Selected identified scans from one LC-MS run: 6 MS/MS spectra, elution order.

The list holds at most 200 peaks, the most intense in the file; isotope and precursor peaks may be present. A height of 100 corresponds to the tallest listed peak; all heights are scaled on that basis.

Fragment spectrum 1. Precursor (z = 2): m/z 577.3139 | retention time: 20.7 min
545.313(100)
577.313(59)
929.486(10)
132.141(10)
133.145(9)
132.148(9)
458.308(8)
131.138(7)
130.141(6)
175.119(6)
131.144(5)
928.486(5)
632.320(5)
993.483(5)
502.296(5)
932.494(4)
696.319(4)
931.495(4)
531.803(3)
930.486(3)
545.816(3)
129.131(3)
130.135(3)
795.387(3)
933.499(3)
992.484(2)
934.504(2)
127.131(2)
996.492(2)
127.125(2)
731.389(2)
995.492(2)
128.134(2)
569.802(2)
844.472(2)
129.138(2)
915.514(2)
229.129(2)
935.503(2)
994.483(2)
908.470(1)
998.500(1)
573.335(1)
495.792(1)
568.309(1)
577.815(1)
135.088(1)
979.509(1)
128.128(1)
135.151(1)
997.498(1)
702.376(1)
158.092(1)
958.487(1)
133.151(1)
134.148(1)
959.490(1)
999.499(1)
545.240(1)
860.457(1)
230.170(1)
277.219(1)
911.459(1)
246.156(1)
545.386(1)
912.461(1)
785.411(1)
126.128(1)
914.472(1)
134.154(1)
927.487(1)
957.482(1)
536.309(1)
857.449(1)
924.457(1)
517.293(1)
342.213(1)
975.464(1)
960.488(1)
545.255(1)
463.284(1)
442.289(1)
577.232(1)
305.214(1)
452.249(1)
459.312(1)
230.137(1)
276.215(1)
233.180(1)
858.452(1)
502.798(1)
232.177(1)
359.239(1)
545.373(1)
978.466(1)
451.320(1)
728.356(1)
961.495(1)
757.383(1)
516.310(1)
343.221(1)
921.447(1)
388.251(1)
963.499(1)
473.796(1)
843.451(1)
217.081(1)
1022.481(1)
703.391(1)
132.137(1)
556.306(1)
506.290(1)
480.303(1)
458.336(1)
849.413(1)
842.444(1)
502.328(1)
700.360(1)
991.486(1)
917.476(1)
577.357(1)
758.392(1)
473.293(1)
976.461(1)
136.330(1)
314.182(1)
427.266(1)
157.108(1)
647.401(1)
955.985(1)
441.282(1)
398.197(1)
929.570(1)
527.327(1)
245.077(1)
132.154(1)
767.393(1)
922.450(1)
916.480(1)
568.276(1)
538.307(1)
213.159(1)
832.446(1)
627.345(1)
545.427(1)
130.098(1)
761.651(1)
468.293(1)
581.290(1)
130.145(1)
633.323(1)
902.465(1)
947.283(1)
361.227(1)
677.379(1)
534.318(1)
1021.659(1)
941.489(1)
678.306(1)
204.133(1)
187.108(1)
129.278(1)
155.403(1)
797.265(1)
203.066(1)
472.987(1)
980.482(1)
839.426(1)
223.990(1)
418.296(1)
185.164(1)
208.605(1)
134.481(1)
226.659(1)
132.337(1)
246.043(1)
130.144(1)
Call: (+304.21)-M(+15.99)EDVIAR
Chance of being right: 90%
Neutral mass: 1152.613 Da
What each peak is:
reporter 126.128
reporter 127.125
reporter 127.131
reporter 128.128
reporter 128.134
reporter 129.131
reporter 129.138
reporter 130.135
reporter 130.141
reporter 130.144
reporter 130.145
reporter 131.138
reporter 131.144
reporter 132.137
reporter 132.141
reporter 132.148
reporter 132.154
reporter 133.145
reporter 133.151
reporter 134.148
reporter 134.154
reporter 135.151
y1-H2O+ 157.108
y1-NH3+ 158.092
y1+ 175.119
y2-NH3+ 229.129
y2+ 246.156
intact tag 305.214
y3-NH3+ 342.213
y3+ 359.239
y4-NH3+ 441.282
b1+ 452.249
y4+ 458.308
y4+ M+1 459.312
b2-CH4SO+ 517.293
precursor-CH4SO++ 545.313
y5-NH3+ 556.306
precursor-H2O++ 568.309
y5+ 573.335
precursor++ 577.313
precursor++ M+1 577.815
b2+ 581.290
b3-CH4SO+ 632.320
b3-CH4SO+ M+1 633.323
b3-H2O+ 678.306
b3+ 696.319
y6+ 702.376
b4-CH4SO+ 731.389
a4+ 767.393
b4+ 795.387
b5-CH4SO+ 844.472
b5+ 908.470
b6-CH4SO+ 915.514
b6+ 979.509

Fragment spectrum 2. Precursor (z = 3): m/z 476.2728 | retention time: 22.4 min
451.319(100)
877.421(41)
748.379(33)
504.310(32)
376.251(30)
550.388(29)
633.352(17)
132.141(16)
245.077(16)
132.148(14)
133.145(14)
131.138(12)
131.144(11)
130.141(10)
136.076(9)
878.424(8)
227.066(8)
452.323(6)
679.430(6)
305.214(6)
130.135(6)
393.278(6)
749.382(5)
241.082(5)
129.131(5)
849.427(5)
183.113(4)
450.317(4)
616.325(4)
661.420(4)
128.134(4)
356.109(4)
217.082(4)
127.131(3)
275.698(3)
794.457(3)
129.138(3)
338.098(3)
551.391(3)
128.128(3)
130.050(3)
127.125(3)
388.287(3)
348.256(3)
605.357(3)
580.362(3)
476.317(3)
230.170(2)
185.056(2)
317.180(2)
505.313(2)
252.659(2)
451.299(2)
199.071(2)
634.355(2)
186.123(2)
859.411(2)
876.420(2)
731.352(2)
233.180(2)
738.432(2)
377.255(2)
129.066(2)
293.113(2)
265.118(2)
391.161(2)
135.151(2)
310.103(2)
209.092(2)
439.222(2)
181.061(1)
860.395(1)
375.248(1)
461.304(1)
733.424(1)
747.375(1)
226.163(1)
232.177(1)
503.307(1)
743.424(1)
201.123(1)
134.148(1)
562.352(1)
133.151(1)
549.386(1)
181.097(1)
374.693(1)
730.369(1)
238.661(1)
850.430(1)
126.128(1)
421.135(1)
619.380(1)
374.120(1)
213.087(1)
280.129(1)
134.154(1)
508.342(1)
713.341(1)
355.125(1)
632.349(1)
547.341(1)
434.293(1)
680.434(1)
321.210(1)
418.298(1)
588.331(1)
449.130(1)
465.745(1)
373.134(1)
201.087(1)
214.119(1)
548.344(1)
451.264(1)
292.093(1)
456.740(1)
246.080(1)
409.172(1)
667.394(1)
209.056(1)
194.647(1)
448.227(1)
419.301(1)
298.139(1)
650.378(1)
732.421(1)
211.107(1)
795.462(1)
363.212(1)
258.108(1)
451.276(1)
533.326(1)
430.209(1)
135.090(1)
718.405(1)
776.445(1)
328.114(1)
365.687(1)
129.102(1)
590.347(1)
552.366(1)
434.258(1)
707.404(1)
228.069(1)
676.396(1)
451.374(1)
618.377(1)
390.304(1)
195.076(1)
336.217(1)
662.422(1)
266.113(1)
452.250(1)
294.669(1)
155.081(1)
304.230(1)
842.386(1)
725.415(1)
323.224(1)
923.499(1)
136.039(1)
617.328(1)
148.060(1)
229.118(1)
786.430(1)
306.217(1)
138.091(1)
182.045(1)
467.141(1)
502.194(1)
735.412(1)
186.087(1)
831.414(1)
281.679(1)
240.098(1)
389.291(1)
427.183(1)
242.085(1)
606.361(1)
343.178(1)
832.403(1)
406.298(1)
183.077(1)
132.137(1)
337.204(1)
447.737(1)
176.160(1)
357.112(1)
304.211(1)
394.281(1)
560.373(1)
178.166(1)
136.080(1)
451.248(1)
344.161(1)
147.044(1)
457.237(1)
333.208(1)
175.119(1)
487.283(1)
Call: (+304.21)-AQEDEVK(+304.21)
Chance of being right: 99%
Neutral mass: 1425.797 Da
What each peak is:
reporter 126.128
reporter 127.125
reporter 127.131
reporter 128.128
reporter 128.134
reporter 129.131
reporter 129.138
reporter 130.135
reporter 130.141
reporter 131.138
reporter 131.144
reporter 132.137
reporter 132.141
reporter 132.148
reporter 133.145
reporter 133.151
reporter 134.148
reporter 134.154
reporter 135.151
internal EV-CO 201.123
internal EV-H2O 211.107
internal ED-CO 217.082
y1++ 226.163
internal ED-H2O 227.066
internal ED-H2O M+1 228.069
internal EV 229.118
internal QE-H2O 240.098
internal ED 245.077
internal ED M+1 246.080
internal QE 258.108
y2++ 275.698
intact tag 305.214
intact tag M+1 306.217
a1+ 348.256
internal QED-H2O 355.125
internal EDE-H2O 356.109
internal EDE-H2O M+1 357.112
internal QED 373.134
internal EDE 374.120
b1+ 376.251
b1+ M+1 377.255
y1-NH3+ 434.293
y1+ 451.319
y1+ M+1 452.323
b2-NH3+ 487.283
b2+ 504.310
b2+ M+1 505.313
y2+ 550.388
y2+ M+1 551.391
a3+ 605.357
a3+ M+1 606.361
b3-NH3+ 616.325
b3-NH3+ M+1 617.328
b3+ 633.352
b3+ M+1 634.355
y3-H2O+ 661.420
y3-H2O+ M+1 662.422
y3+ 679.430
y3+ M+1 680.434
b4-H2O+ 730.369
b4-NH3+ 731.352
b4+ 748.379
b4+ M+1 749.382
y4-H2O+ 776.445
y4+ 794.457
y4+ M+1 795.462
a5+ 849.427
a5+ M+1 850.430
b5-H2O+ 859.411
b5-NH3+ 860.395
b5+ 877.421
b5+ M+1 878.424
y5+ 923.499

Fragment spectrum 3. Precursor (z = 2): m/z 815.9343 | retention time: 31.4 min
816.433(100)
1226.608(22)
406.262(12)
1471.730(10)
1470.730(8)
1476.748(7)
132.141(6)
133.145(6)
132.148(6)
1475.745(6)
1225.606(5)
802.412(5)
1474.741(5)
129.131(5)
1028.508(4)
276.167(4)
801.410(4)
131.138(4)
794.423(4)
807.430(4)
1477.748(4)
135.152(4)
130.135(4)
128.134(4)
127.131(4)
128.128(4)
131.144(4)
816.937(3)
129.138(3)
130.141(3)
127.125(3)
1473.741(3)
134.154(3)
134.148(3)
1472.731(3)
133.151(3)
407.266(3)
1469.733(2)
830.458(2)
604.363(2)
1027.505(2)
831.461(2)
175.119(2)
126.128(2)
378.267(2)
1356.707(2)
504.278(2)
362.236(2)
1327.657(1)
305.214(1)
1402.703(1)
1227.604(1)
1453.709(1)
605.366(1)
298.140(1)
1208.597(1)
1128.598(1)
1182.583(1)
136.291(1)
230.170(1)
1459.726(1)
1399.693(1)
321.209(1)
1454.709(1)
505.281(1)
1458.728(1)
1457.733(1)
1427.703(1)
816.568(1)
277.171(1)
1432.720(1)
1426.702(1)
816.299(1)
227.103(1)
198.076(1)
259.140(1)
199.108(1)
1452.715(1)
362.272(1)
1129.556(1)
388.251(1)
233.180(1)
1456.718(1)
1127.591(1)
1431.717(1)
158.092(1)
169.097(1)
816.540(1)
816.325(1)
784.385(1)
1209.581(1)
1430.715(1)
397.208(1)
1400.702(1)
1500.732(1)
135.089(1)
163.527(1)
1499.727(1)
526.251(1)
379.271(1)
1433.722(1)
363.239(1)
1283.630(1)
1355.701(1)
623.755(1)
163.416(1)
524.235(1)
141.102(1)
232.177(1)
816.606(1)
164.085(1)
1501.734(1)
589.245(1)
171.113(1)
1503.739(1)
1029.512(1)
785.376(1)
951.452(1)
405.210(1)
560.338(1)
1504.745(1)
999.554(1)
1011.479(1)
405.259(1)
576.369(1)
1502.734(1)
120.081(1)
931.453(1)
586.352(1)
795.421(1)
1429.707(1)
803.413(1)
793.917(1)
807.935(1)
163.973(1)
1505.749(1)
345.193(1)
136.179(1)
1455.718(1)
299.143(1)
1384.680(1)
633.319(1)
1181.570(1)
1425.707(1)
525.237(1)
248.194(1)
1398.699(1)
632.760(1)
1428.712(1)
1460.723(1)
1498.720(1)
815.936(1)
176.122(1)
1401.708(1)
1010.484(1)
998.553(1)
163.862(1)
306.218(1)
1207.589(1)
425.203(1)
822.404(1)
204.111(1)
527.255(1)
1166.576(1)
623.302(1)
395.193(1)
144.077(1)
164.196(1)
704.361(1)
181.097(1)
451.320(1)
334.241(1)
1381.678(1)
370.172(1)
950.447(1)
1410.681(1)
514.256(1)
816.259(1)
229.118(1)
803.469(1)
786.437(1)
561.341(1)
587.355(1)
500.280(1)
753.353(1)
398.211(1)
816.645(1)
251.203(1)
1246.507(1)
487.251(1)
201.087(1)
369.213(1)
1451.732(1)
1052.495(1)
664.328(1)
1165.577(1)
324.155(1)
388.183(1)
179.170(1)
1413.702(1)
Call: (+304.21)-TPTPEPAEVETR
Chance of being right: 99%
Neutral mass: 1629.854 Da
What each peak is:
reporter 126.128
reporter 127.125
reporter 127.131
reporter 128.128
reporter 128.134
reporter 129.131
reporter 129.138
reporter 130.135
reporter 130.141
reporter 131.138
reporter 131.144
reporter 132.141
reporter 132.148
reporter 133.145
reporter 133.151
reporter 134.148
reporter 134.154
reporter 135.152
y1-NH3+ 158.092
y1+ 175.119
y1+ M+1 176.122
y2-NH3+ 259.140
y2+ 276.167
y2+ M+1 277.171
internal EPA 298.140
internal EPA M+1 299.143
intact tag 305.214
intact tag M+1 306.218
internal PEP 324.155
a1+ 378.267
a1+ M+1 379.271
y3-NH3+ 388.183
internal PEPA 395.193
internal PAEV 397.208
internal PAEV M+1 398.211
y3+ 405.210
b1+ 406.262
b1+ M+1 407.266
internal PTPE 425.203
y4-NH3+ 487.251
y4+ 504.278
y4+ M+1 505.281
y9++ 514.256
internal PEPAE 524.235
internal PEPAE M+1 525.237
internal PAEVE 526.251
internal PAEVE M+1 527.255
a3+ 576.369
b3-H2O+ 586.352
b3-H2O+ M+1 587.355
b3+ 604.363
b3+ M+1 605.366
internal PEPAEV 623.302
y5+ 633.319
y6+ 704.361
y7-NH3+ 784.385
y7+ 801.410
precursor++ 815.936
b5+ 830.458
b5+ M+1 831.461
b7+ 998.553
y9-NH3+ 1010.484
y9+ 1027.505
b8+ 1127.591
y11-H2O+ 1207.589
y11+ 1225.606
b10+ 1355.701

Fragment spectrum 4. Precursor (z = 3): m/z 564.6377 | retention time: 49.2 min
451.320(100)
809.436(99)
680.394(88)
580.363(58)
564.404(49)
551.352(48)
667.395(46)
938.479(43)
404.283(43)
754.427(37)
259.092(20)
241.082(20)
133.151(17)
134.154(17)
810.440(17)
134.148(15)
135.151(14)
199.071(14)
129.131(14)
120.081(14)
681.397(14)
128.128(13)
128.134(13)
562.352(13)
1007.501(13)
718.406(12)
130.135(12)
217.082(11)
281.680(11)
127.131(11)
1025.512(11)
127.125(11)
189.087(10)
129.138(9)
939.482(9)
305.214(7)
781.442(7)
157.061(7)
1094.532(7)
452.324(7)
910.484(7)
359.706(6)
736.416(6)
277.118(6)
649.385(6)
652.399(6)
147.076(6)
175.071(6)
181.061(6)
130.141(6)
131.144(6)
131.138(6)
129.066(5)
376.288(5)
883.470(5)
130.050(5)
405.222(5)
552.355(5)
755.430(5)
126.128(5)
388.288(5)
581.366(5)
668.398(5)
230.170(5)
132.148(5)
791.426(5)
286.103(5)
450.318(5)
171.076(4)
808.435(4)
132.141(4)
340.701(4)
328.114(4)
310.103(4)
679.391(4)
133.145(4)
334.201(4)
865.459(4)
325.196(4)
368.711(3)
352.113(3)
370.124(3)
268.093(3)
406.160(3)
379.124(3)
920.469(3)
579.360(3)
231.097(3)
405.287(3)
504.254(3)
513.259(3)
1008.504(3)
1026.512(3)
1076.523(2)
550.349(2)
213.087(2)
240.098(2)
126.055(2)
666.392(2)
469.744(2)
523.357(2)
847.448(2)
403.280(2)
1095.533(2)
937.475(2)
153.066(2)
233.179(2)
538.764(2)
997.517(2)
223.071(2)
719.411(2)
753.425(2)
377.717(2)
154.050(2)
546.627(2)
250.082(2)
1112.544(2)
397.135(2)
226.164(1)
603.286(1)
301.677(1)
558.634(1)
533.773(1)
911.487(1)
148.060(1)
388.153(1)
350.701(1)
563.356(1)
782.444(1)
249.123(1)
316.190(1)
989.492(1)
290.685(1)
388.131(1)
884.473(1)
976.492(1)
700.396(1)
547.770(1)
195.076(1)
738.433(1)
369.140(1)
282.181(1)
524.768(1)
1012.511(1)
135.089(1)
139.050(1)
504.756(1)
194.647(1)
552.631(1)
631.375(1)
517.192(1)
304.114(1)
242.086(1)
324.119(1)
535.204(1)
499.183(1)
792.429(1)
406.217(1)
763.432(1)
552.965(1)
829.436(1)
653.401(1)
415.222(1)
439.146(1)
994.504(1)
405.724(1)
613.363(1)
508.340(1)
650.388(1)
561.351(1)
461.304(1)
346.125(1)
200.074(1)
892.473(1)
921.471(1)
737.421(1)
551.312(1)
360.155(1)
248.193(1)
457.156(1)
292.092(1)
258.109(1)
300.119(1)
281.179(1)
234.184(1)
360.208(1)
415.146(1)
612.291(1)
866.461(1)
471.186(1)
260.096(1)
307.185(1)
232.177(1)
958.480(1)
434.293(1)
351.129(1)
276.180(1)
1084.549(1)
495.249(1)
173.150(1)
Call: (+304.21)-VFEEESSEK(+304.21)
Chance of being right: 99%
Neutral mass: 1690.891 Da
What each peak is:
imm. F 120.081
reporter 126.128
reporter 127.125
reporter 127.131
reporter 128.128
reporter 128.134
reporter 129.131
reporter 129.138
reporter 130.135
reporter 130.141
reporter 131.138
reporter 131.144
reporter 132.141
reporter 132.148
reporter 133.145
reporter 133.151
reporter 134.148
reporter 134.154
reporter 135.151
internal SS-CO 147.076
internal SS-H2O 157.061
internal SS 175.071
internal ES-CO 189.087
internal ES-H2O 199.071
internal ES-H2O M+1 200.074
internal ES 217.082
y1++ 226.164
internal EE-CO 231.097
internal EE-H2O 241.082
internal EE-H2O M+1 242.086
internal FE-CO 249.123
internal EE 259.092
internal EE M+1 260.096
internal FE 277.118
y2-H2O++ 281.680
y2-H2O++ M+1 282.181
internal ESS-H2O 286.103
y2++ 290.685
internal ESS 304.114
intact tag 305.214
y3-H2O++ 325.196
internal EES-H2O 328.114
y3++ 334.201
internal EES 346.125
y4-H2O++ 368.711
a1+ 376.288
y4++ 377.717
internal FEE-H2O 388.153
b1+ 404.283
b1+ M+1 405.287
internal FEE 406.160
y1-NH3+ 434.293
y1+ 451.320
y1+ M+1 452.324
a2+ 523.357
internal FEEE 535.204
b2+ 551.352
b2+ M+1 552.355
precursor-H2O+++ 558.634
y2-H2O+ 562.352
y2-H2O+ M+1 563.356
y2+ 580.363
y2+ M+1 581.366
y3-H2O+ 649.385
y3-H2O+ M+1 650.388
a3+ 652.399
a3+ M+1 653.401
y3+ 667.395
y3+ M+1 668.398
b3+ 680.394
b3+ M+1 681.397
y4-H2O+ 736.416
y4-H2O+ M+1 737.421
y4+ 754.427
y4+ M+1 755.430
a4+ 781.442
a4+ M+1 782.444
b4-H2O+ 791.426
b4-H2O+ M+1 792.429
b4+ 809.436
b4+ M+1 810.440
y5-H2O+ 865.459
y5-H2O+ M+1 866.461
y5+ 883.470
y5+ M+1 884.473
a5+ 910.484
a5+ M+1 911.487
b5-H2O+ 920.469
b5-H2O+ M+1 921.471
b5+ 938.479
b5+ M+1 939.482
y6-H2O+ 994.504
a6+ 997.517
b6-H2O+ 1007.501
b6-H2O+ M+1 1008.504
y6+ 1012.511
b6+ 1025.512
b6+ M+1 1026.512
a7+ 1084.549
b7-H2O+ 1094.532
b7-H2O+ M+1 1095.533
b7+ 1112.544

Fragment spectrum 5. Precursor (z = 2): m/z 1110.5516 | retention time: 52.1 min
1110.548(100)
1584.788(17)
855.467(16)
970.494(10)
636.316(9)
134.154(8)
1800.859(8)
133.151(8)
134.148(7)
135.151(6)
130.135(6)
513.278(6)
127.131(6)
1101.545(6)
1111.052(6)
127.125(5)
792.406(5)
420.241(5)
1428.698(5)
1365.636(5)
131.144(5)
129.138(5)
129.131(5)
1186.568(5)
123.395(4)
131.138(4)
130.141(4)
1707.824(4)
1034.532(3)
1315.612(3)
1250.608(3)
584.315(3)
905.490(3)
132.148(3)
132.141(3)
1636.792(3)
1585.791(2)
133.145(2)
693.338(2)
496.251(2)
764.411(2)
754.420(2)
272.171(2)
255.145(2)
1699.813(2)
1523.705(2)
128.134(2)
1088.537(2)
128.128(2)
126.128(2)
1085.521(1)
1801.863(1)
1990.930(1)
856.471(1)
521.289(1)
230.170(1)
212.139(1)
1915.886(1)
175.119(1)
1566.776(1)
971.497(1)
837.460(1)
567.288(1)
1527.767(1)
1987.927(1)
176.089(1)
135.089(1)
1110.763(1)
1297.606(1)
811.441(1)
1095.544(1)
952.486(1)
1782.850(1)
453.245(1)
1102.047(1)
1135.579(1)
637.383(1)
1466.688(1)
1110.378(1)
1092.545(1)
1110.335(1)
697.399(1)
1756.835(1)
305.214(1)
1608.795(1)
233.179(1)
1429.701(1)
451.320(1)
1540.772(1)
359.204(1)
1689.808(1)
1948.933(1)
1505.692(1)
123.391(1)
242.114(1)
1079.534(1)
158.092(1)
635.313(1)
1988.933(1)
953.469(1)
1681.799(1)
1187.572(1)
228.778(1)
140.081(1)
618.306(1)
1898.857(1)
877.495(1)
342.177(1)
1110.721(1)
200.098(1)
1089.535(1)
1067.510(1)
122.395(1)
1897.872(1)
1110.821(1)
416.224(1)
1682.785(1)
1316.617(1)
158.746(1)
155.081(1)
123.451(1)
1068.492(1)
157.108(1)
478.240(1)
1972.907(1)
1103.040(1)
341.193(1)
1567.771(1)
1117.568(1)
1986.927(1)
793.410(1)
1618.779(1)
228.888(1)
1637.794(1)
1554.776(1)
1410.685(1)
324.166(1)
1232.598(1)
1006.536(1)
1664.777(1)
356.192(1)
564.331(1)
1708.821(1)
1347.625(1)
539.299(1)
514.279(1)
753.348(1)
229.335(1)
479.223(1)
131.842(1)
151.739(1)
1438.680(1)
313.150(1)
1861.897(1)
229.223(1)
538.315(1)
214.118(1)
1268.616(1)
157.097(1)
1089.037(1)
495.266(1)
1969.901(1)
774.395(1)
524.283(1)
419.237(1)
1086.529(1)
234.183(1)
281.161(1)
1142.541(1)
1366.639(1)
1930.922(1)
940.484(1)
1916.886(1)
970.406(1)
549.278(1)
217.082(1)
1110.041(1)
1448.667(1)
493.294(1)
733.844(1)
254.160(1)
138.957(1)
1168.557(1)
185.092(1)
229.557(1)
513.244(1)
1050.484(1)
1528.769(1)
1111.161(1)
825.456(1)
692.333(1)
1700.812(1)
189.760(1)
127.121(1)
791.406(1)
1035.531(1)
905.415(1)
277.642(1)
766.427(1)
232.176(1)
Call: (+304.21)-DTDGVLETDDTGIAPGSPR
Chance of being right: 99%
Neutral mass: 2219.089 Da
What each peak is:
reporter 126.128
reporter 127.121
reporter 127.125
reporter 127.131
reporter 128.128
reporter 128.134
reporter 129.131
reporter 129.138
reporter 130.135
reporter 130.141
reporter 131.138
reporter 131.144
reporter 132.141
reporter 132.148
reporter 133.145
reporter 133.151
reporter 134.148
reporter 134.154
reporter 135.151
internal PG 155.081
internal GV 157.097
y1-H2O+ 157.108
y1-NH3+ 158.092
y1+ 175.119
internal SP 185.092
internal TD 217.082
internal PGS 242.114
y2-H2O+ 254.160
y2-NH3+ 255.145
y2+ 272.171
intact tag 305.214
internal APGS 313.150
y3-H2O+ 341.193
y3-NH3+ 342.177
y3+ 359.204
y4+ 416.224
y9-H2O++ 419.237
b1+ 420.241
a2+ 493.294
y5-H2O+ 495.266
y5-NH3+ 496.251
y5+ 513.278
y5+ M+1 514.279
b2+ 521.289
y6-NH3+ 567.288
y6+ 584.315
b3-H2O+ 618.306
b3+ 636.316
b4+ 693.338
y7+ 697.399
y8+ 754.420
a5+ 764.411
b5-H2O+ 774.395
b5+ 792.406
b5+ M+1 793.410
y9-H2O+ 837.460
y9+ 855.467
y9+ M+1 856.471
a6+ 877.495
b6+ 905.490
y10-H2O+ 952.486
y10-NH3+ 953.469
y10+ 970.494
y10+ M+1 971.497
a7+ 1006.536
b7+ 1034.532
b7+ M+1 1035.531
y11-H2O+ 1067.510
y11-NH3+ 1068.492
y11+ 1085.521
y11+ M+1 1086.529
precursor-H2O++ 1101.545
precursor-H2O++ M+1 1102.047
precursor++ 1110.548
b8-H2O+ 1117.568
b8+ 1135.579
y12-H2O+ 1168.557
y12+ 1186.568
y12+ M+1 1187.572
b9-H2O+ 1232.598
b9+ 1250.608
y13-H2O+ 1297.606
y13+ 1315.612
y13+ M+1 1316.617
b10-H2O+ 1347.625
b10+ 1365.636
b10+ M+1 1366.639
y14-H2O+ 1410.685
y14+ 1428.698
y14+ M+1 1429.701
a11+ 1438.680
b11-H2O+ 1448.667
b11+ 1466.688
b12-H2O+ 1505.692
b12+ 1523.705
y15+ 1527.767
y15+ M+1 1528.769
y16-H2O+ 1566.776
y16-H2O+ M+1 1567.771
y16+ 1584.788
y16+ M+1 1585.791
a13+ 1608.795
b13-H2O+ 1618.779
b13+ 1636.792
b13+ M+1 1637.794
y17-H2O+ 1681.799
b14-H2O+ 1689.808
y17+ 1699.813
y17+ M+1 1700.812
b14+ 1707.824
b14+ M+1 1708.821
y18-H2O+ 1782.850
y18+ 1800.859
y18+ M+1 1801.863
b16+ 1861.897
b17-H2O+ 1930.922
b17+ 1948.933

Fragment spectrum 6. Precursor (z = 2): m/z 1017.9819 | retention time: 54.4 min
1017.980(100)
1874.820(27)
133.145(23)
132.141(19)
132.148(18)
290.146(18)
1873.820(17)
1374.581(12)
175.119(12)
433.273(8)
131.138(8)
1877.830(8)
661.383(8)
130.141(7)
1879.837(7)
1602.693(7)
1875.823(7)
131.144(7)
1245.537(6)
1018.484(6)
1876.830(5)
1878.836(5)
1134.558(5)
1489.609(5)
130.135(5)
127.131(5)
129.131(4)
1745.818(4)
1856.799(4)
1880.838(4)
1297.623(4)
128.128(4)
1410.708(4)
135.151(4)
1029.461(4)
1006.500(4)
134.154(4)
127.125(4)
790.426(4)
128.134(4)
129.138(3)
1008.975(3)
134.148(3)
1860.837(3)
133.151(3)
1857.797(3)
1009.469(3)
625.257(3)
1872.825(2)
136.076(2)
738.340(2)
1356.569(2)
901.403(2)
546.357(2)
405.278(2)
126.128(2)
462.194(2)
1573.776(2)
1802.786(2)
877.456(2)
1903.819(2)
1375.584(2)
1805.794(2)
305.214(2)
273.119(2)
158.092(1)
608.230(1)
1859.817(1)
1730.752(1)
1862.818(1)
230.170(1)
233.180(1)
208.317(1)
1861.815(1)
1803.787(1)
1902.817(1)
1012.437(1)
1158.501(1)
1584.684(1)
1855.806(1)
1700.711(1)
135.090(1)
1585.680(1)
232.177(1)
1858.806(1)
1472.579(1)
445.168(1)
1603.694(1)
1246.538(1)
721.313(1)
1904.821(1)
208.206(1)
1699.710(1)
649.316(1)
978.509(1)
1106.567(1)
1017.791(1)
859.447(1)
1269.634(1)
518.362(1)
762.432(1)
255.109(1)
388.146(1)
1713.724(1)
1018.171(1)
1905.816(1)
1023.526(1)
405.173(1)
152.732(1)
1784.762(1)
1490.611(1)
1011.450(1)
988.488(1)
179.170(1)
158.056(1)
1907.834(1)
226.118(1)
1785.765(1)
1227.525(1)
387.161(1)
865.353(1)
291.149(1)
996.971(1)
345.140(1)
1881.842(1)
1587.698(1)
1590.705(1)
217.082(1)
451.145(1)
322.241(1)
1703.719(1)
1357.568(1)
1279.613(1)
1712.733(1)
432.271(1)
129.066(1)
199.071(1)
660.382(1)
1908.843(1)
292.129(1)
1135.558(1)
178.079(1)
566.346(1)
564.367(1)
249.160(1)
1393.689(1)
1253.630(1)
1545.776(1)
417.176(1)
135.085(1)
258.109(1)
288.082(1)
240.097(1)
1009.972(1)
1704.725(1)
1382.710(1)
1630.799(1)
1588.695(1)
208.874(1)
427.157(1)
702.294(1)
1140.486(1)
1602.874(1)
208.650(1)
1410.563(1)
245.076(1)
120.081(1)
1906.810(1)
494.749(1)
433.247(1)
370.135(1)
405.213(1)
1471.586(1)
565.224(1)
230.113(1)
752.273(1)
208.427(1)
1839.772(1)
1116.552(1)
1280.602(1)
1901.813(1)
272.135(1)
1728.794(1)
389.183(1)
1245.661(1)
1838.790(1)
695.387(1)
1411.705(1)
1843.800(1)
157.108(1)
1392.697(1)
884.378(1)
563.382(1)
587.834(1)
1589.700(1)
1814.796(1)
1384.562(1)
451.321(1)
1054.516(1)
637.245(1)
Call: (+304.21)-QLDESEQYLYGDDR
Chance of being right: 99%
Neutral mass: 2033.949 Da
What each peak is:
reporter 126.128
reporter 127.125
reporter 127.131
reporter 128.128
reporter 128.134
reporter 129.131
reporter 129.138
reporter 130.135
reporter 130.141
reporter 131.138
reporter 131.144
reporter 132.141
reporter 132.148
reporter 133.145
reporter 133.151
reporter 134.148
reporter 134.154
reporter 135.151
imm. Y 136.076
y1-H2O+ 157.108
y1-NH3+ 158.092
y1+ 175.119
internal ES-H2O 199.071
internal ES 217.082
internal EQ-CO 230.113
internal EQ-H2O 240.097
internal DE 245.076
internal EQ 258.109
y2-H2O+ 272.135
y2-NH3+ 273.119
internal GDD 288.082
y2+ 290.146
y2+ M+1 291.149
internal QY 292.129
intact tag 305.214
internal SEQ 345.140
y3-H2O+ 387.161
y3-NH3+ 388.146
y3+ 405.173
internal QYL 405.213
a1+ 405.278
b1+ 433.273
y4-NH3+ 445.168
internal YGDD 451.145
y4+ 462.194
a2+ 518.362
b2+ 546.357
y5-NH3+ 608.230
y5+ 625.257
b3+ 661.383
y6-NH3+ 721.313
y6+ 738.340
a4+ 762.432
b4+ 790.426
b5-H2O+ 859.447
b5+ 877.456
y7-NH3+ 884.378
y7+ 901.403
a6+ 978.509
b6-H2O+ 988.488
b6+ 1006.500
precursor-H2O++ 1008.975
precursor-H2O++ M+1 1009.469
precursor-H2O++ M+2 1009.972
y8-H2O+ 1011.450
y8-NH3+ 1012.437
precursor++ 1017.980
precursor++ M+1 1018.484
y8+ 1029.461
a7+ 1106.567
b7-H2O+ 1116.552
b7+ 1134.558
b7+ M+1 1135.558
y9-H2O+ 1140.486
y9+ 1158.501
y10-H2O+ 1227.525
y10+ 1245.537
y10+ M+1 1246.538
a8+ 1269.634
b8-H2O+ 1279.613
b8+ 1297.623
y11-H2O+ 1356.569
y11-H2O+ M+1 1357.568
y11+ 1374.581
y11+ M+1 1375.584
a9+ 1382.710
b9-H2O+ 1392.697
b9-NH3+ 1393.689
b9+ 1410.708
b9+ M+1 1411.705
y12-H2O+ 1471.586
y12-NH3+ 1472.579
y12+ 1489.609
y12+ M+1 1490.611
a10+ 1545.776
b10+ 1573.776
y13-H2O+ 1584.684
y13-H2O+ M+1 1585.680
y13+ 1602.693
y13+ M+1 1603.694
b11+ 1630.799
b12-NH3+ 1728.794
b12+ 1745.818
b13+ 1860.837

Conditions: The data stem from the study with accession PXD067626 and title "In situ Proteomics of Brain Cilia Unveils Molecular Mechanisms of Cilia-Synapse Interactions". Derived from Mus musculus. Recorded for this sample: extract: streptavidin-enriched biotinylated proteins; fraction: fraction 1. Protein cleavage by trypsin. Fragmented by HCD.